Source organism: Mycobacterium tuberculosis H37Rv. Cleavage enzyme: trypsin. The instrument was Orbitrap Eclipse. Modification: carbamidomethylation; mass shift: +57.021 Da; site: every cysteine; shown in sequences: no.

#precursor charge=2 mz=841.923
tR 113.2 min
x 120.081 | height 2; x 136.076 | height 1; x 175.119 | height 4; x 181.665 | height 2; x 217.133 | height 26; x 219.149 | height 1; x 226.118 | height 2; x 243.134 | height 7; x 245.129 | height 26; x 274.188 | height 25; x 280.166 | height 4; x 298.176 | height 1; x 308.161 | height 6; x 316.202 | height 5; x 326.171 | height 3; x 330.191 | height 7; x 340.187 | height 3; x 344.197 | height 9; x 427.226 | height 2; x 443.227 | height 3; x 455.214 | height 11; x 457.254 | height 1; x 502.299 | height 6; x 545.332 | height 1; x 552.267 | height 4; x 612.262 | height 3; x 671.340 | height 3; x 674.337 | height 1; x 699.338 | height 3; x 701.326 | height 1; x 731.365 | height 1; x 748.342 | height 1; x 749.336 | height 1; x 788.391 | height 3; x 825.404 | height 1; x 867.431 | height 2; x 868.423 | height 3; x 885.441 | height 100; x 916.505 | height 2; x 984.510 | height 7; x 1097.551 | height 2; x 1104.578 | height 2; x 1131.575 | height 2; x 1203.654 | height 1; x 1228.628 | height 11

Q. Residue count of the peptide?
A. Residues: 16.

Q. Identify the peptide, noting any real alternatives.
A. [Gln->pyro-Glu]-QTLEPFVPGGGDLDVR (prob. 0.99)

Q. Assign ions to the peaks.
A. 175.119 [y1], 274.188 [y2], 502.299 [y4], 731.365 [y7], 788.391 [y8], 885.441 [y9], 443.227 [y9++], 984.510 [y10], 1131.575 [y11], 1228.628 [y12], 326.171 [b3], 455.214 [b4], 552.267 [b5], 699.338 [b6], 867.431 [y9-H2O], 868.423 [y9-NH3], 308.161 [b3-H2O], 298.176 [a3], 671.340 [a6], 217.133 [PF-CO internal], 243.134 [LE internal], 245.129 [PF internal], 340.187 [LEP internal], 344.197 [PFV internal], 120.081 [immonium F]

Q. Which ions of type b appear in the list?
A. b3, b4, b5 and b6.

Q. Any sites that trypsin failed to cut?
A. Missed sites: 0.

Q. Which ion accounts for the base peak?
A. m/z 885.441 is identified as y9, representing the last 9 residues (PGGGDLDVR), charge 1+.

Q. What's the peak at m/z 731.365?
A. Identity of m/z 731.365: y7 - the last 7 residues (GGDLDVR), charge 1+.